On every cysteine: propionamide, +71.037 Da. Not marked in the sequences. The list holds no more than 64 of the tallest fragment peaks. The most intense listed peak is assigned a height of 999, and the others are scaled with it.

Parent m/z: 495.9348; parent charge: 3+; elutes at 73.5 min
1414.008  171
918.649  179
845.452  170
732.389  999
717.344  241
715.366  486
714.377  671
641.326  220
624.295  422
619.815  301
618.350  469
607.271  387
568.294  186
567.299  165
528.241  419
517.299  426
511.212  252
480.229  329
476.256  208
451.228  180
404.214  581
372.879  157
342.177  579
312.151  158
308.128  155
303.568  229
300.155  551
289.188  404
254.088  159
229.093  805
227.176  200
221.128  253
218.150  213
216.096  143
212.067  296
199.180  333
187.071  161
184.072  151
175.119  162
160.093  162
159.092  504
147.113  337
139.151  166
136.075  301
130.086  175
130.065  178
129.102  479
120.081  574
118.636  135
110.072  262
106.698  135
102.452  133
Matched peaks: 147.113: y1 +K | 218.150: y2 +A | 289.188: y3 +A | 404.214: y4 +N[Deamidated] | 517.299: y5 +L | 618.350: y6 +T | 732.389: y7 +N | 229.093: b2 +NN | 342.177: b3 +L | 528.241: b5 +GE | 641.326: b6 +L | 129.102: y1-H2O | 130.086: y1-NH3 | 714.377: y7-H2O | 715.366: y7-NH3 | 212.067: b2-NH3 | 511.212: b5-NH3 | 624.295: b6-NH3 | 187.071: int. GE | 199.180: int. LI-CO | 216.096: int. NT | 227.176: int. LI | 300.155: int. LGE
Call: NNLGELINTLN[Deamidated]AAK [0.99]
Modifications: deamidation on N11; Precursor mass error: -0.6 ppm

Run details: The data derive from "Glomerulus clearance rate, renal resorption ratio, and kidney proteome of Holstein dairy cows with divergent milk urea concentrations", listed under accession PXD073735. Species of origin: Bos taurus. Sample details: strain: German Holstein; material: kidney cortex and medulla; medium: total mixed ration, 15% crude protein. The digesting enzyme was trypsin. The data come from Q Exactive HF.